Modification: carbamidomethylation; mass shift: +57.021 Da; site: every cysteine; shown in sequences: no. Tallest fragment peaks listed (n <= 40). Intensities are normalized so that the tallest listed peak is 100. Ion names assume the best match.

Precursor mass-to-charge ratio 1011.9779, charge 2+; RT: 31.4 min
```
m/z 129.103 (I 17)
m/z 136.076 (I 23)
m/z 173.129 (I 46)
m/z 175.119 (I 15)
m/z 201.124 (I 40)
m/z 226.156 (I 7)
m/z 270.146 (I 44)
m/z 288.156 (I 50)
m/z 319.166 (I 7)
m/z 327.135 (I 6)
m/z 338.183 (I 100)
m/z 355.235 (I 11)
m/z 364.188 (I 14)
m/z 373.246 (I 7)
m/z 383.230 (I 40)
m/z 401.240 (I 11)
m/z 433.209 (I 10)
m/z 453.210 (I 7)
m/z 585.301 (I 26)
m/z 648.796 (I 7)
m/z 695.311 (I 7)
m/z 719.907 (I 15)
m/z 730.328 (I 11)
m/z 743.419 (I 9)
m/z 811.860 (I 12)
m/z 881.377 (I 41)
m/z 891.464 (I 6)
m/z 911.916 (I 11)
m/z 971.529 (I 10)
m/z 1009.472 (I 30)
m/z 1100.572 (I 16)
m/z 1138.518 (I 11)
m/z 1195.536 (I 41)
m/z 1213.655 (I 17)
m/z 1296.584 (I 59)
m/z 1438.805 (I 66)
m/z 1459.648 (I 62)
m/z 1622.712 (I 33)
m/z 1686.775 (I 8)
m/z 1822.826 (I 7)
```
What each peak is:
y1: 175.119
y2: 338.183
y3: 453.210
y5: 695.311
y7: 881.377
y8: 1009.472
y9: 1138.518
y10: 1195.536
y11: 1296.584
y11^2: 648.796
y12: 1459.648
y12^2: 730.328
y13: 1622.712
y13^2: 811.860
y15: 1822.826
y15^2: 911.916
b2: 201.124
b3: 288.156
b4: 401.240
b3-H2O: 270.146
b4-H2O: 383.230
a2: 173.129
a4: 373.246
internal YY: 327.135
internal SLY: 364.188
imm. Y: 136.076
Candidates: {"SISLYYTGEKGQ[Deamidated]NQDYR": 0.85, "SISLYYTGEKGQNQ[Deamidated]DYR": 0.10}
The peaks do not settle the modification site.
Elemental formula: C88H131N23O32
Precursor error: +4.1 ppm
Cleavages seen: 13 of 16
From protein: Nucleolin (NCL, P19338)
Measured neutral mass: 2021.941 Da

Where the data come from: Sampled organism(s): Homo sapiens. Sample details: clinical group: histologically normal; time: fetal; material: heart; extract: basic reversed-phase peptide fractionation; method: basic reversed-phase fractionation, LTQ Orbitrap Elite; fraction: 20. Cleavage enzyme: trypsin. Dissociation method: HCD.